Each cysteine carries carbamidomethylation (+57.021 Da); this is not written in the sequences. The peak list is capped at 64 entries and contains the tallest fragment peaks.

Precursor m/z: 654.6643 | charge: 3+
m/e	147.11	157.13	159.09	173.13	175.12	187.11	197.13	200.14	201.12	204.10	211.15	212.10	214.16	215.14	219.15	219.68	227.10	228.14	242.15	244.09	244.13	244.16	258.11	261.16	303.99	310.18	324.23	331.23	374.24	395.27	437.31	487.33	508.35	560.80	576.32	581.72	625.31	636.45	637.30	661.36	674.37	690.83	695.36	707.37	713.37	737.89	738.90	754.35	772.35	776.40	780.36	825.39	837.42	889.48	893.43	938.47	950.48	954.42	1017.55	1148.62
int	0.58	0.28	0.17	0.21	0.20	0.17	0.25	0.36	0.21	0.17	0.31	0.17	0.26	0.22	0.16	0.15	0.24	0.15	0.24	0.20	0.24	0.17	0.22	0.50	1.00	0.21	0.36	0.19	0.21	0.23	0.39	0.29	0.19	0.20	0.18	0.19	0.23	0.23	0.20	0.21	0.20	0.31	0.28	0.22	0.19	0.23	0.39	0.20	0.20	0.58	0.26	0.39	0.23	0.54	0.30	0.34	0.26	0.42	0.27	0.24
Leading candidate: QLSAQGQMTQLCELINK
Posterior probability: 0.99
Competing matches: none
Formula: C81H140N24O28S2; Monoisotopic mass: 1960.9710 Da; Mass error: +0.0 ppm; Bonds covered: 9 of 16; Taxon: Bos taurus; Neutral mass: 1960.971 Da; Residues the ladder does not order: Q1-L2, S3-Q7, M8-T9, C12-E13
Fragment annotation: 147.11 y1+ | 261.16 y2+ | 374.24 y3+ | 487.33 y4+ | 244.16 y4++ | 776.40 y6+ | 889.48 y7+ | 1017.55 y8+ | 625.31 y10++ | 242.15 b2+ | 244.13 y2-NH3+ | 214.16 a2+

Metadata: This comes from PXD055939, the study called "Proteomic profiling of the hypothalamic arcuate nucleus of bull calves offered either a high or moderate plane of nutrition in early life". Derived from Bos taurus. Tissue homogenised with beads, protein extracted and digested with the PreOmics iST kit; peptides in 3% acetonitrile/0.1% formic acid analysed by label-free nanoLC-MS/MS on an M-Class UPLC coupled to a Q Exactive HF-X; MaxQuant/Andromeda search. Sample conditions: material: hypothalamic arcuate nucleus. Digestion: trypsin. Fragmentation was done with HCD.